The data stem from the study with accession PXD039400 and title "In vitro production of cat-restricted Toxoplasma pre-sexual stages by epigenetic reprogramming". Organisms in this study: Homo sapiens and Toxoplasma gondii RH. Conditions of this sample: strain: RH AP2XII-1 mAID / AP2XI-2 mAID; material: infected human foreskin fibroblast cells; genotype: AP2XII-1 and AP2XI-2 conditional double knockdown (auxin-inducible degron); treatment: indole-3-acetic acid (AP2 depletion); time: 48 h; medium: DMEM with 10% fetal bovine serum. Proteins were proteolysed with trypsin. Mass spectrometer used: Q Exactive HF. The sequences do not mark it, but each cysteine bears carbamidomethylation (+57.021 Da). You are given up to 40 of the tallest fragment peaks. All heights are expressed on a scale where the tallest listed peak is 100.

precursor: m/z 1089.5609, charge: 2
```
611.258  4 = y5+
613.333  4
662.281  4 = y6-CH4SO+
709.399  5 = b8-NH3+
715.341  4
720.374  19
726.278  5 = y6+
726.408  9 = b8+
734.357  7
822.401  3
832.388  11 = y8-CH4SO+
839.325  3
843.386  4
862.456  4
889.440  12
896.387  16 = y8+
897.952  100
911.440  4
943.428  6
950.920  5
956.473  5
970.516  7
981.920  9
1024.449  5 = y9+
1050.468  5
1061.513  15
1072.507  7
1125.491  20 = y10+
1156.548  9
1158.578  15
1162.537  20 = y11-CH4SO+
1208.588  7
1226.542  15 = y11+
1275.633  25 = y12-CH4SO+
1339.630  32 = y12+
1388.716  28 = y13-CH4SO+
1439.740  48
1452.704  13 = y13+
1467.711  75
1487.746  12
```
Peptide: ILASGANVILTTQGIDDM[Oxidation]AMK
P(correct): 50%
Alternatives: ILASGANVILTTQGIDDMAM[Oxidation]K, probability 40%
Protein: T-complex protein 1 subunit alpha (BN1205_025520, B9PHJ9) | Organism: Toxoplasma gondii